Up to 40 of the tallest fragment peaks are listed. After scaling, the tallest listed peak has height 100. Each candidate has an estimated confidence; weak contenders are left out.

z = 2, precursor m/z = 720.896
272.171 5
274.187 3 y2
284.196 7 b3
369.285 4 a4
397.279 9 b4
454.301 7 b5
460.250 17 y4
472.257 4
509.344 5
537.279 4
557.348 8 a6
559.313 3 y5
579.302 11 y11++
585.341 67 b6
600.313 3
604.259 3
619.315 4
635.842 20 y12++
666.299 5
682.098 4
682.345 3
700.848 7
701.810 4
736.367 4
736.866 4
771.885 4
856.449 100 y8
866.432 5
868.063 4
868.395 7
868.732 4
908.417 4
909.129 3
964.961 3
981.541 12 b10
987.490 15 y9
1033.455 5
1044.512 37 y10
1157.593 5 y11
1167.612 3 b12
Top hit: AVLLGMPEAVGEVR
Estimated confidence: almost certain, 99%
Modifications: none
Elemental formula: C63H109N17O19S
Theoretical neutral mass: 1439.7806 Da
Matched intensity: 77%
Bond coverage: 8 of 13
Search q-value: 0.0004
Neutral mass: 1439.777 Da
Order not fixed by the main ion series: A1-V2, P7-A9, G11-E12, V13-R14

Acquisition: Enzyme used for proteolysis: trypsin. The peptide ions were fragmented by CID; the mass spectrometer was LTQ Orbitrap Velos.